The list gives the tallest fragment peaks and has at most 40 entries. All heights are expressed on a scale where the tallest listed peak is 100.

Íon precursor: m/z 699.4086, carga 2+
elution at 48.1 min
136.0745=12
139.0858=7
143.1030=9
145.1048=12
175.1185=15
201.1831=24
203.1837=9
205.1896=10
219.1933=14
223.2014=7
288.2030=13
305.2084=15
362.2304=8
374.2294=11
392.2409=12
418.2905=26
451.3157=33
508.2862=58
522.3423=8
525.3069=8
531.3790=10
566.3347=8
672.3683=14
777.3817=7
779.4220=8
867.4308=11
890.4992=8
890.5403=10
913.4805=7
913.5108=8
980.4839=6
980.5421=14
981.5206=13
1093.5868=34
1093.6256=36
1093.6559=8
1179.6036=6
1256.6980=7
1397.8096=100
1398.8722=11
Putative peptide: (itraq8)-LLMLDYGLR
Est. probability: 99%
Formula: C57[13C]7H108N15[15N]O16S
Calculated monoisotopic mass: 1396.8055 Da
Precursor mass error: -2.0 ppm
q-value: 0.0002
Source protein: VLIG-type G domain-containing protein (TTC39B, A0ABI7ZCG3)
Location: 913-921
Organism: Felis catus
Neutral mass: 1396.803 Da
Order not shown by the fragments: M3-D5, Y6-G7
Fragment matches: y1 = 175.1185 | y2 = 288.2030 | y4 = 508.2862 | y7 = 867.4308 | y8 = 980.5421 | b1 = 418.2905 | b2 = 531.3790 | b5 = 890.5403 | prec = 1397.8096 | immonium Y = 136.0745

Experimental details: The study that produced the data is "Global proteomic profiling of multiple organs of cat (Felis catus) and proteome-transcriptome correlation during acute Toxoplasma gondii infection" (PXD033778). The sample material stems from Felis catus. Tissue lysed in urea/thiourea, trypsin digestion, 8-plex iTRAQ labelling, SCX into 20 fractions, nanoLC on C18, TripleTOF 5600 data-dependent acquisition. Recorded for this sample: time: 7 days post-infection. Proteins were proteolysed with trypsin. Tandem mass spectra were obtained on TripleTOF 5600.